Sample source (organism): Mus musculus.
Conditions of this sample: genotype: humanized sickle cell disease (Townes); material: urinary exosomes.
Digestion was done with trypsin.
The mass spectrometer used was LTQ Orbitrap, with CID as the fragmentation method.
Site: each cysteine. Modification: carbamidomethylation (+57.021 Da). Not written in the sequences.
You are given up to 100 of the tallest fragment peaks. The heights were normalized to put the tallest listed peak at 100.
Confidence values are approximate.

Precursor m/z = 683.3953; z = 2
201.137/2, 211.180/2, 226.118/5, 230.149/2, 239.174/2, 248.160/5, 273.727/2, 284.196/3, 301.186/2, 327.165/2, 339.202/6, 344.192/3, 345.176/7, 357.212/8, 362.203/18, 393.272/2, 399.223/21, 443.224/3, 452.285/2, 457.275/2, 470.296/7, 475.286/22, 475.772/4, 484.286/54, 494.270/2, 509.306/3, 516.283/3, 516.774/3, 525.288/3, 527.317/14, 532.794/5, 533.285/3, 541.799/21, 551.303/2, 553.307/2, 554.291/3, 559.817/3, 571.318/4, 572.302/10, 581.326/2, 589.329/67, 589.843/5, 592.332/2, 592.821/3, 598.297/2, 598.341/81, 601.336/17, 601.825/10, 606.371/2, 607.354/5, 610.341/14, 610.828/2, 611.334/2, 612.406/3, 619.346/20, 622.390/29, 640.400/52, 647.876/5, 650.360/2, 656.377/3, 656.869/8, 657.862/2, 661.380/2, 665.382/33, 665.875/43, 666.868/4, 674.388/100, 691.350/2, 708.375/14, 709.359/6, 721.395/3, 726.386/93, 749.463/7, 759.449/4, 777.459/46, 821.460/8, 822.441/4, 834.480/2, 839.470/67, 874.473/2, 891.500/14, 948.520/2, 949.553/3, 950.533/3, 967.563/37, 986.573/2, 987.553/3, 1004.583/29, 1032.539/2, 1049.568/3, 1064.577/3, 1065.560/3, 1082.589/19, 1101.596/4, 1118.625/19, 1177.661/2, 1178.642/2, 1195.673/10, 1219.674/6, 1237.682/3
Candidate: AVLDKLHNLNTK, confident
Formula: C60H104N18O18; Error: -1.1 ppm; Explained intensity: 83%; Backbone bonds with an ion: 11 of 11
Ions assigned:
674.388: parent-H2O^2
726.386: y6
598.341: y10^2
589.329: y5
839.470: y7
484.286: y8^2
640.400: b6
777.459: b7
967.563: y8
1004.583: b9
622.390: b6-H2O
475.286: y4
399.223: b4
541.799: y9^2
1082.589: y9
1118.625: b10
362.203: y3
601.336: b11-H2O^2
708.375: y6-H2O
891.500: b8
610.341: b11^2
527.317: b5
572.302: y5-NH3
1195.673: y10
601.825: b11-NH3^2
357.212: int(LDK)
821.460: y7-H2O
749.463: a7
345.176: y3-NH3
470.296: int(LDKL)
1219.674: b11
709.359: y6-NH3
248.160: y2
647.876: y11^2
532.794: y9-H2O^2
822.441: y7-NH3
475.772: y8-NH3^2
571.318: y5-H2O
1101.596: b10-NH3
759.449: b7-H2O
509.306: b5-H2O
559.817: b10^2
950.533: y8-NH3
533.285: y9-NH3^2
987.553: b9-NH3
949.553: y8-H2O
1065.560: y9-NH3
284.196: b3
612.406: a6
443.224: int(NLNT)
1064.577: y9-H2O
344.192: y3-H2O
457.275: y4-H2O
986.573: b9-H2O
494.270: int(DKLH)
1177.661: y10-H2O
874.473: b8-NH3
230.149: y2-H2O
1178.642: y10-NH3
551.303: b10-NH3^2